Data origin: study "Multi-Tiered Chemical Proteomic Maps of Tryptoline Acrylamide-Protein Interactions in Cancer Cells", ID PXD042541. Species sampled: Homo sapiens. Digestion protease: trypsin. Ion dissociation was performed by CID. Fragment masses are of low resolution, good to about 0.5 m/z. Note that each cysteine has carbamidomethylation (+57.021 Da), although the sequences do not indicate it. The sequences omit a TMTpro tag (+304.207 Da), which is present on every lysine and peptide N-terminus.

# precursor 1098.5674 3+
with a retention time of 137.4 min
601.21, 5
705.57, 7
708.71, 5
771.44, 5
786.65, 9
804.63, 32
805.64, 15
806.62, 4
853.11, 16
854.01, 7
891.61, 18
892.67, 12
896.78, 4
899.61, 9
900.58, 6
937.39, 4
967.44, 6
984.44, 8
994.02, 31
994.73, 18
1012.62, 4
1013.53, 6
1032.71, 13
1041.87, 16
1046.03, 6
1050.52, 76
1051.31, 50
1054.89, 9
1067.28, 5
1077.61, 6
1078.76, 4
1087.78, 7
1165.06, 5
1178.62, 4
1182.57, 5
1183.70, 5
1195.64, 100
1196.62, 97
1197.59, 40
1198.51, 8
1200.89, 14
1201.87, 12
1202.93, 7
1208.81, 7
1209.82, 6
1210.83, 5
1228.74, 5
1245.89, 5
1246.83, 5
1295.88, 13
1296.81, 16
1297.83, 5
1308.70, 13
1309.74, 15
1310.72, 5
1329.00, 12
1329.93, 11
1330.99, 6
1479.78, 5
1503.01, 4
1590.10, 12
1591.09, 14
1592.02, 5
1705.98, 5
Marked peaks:
y9 967.44
y11 +PM 1195.64
y12 +I 1308.70
y16(2+) 853.11
y17(2+) +S 896.78
y24(2+) 1245.89
b4 705.57
b6 +VS 891.61
b8 +PV 1087.78
b9 +I 1200.89
b10 +Q 1329.00
b12 +SS 1503.01
b13 +S 1590.10
b17(2+) 994.02
b18(2+) +I 1050.52
y11-17 1178.62
b5-18 786.65
b15-18(2+) 899.61
b5 or y15(2+) 804.63
b6 13C 892.67
b9 13C 1201.87
b13 13C 1591.09
Rank 1: LSTVVSPVIQSSSPEGLIPMDTDSESASR
Reliability: 90%
Error: +4.1 ppm
Cleavages seen: 11 of 28
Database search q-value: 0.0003
Organism: Homo sapiens